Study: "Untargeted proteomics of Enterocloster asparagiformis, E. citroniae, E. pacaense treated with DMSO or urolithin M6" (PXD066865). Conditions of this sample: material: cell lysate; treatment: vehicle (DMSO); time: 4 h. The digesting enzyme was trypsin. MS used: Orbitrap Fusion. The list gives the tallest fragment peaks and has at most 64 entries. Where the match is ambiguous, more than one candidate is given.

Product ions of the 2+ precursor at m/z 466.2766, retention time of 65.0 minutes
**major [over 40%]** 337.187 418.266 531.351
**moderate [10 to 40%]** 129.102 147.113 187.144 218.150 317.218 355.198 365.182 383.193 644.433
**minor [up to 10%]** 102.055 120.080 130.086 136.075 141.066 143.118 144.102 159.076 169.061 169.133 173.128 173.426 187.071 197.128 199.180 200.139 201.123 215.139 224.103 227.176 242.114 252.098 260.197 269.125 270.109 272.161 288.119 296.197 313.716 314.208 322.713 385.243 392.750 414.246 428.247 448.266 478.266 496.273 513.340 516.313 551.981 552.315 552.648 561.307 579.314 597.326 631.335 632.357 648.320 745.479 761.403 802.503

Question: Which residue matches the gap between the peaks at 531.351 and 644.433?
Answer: Difference 113.082, in line with leucine or isoleucine (L/I) (residue mass 113.084).

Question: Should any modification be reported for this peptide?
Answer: Modifications to report: none.

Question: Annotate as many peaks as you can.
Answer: a1 at 102.055; y1-18 at 129.102; y1-17 at 130.086; y1 at 147.113; a2 at 159.076; b2-18 at 169.061; b2 at 187.071; internal-TI-28 at 187.144; internal-TI-18 at 197.128; internal-IL-28 at 199.180; y2-18 at 200.139; y2-17 at 201.123; internal-TI at 215.139; y2 at 218.150; internal-IL at 227.176; b3-18 at 270.109; internal-GTI at 272.161; b3 at 288.119; y6-18^2 at 313.716; y6-17^2 at 314.208; y3 at 317.218; b4-18 at 383.193; internal-GTIL at 385.243; y8-18^2 at 392.750; y4 at 418.266; b5-18 at 496.273; y5-18 at 513.340; y5 at 531.351; b6-18 at 597.326; y6 at 644.433; y7 at 745.479; y8 at 802.503

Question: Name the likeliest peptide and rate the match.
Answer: {"EGTILTVAK": "99%"}

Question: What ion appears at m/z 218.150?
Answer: m/z 218.150 is identified as y2, representing the last 2 residues (AK), charge 1+.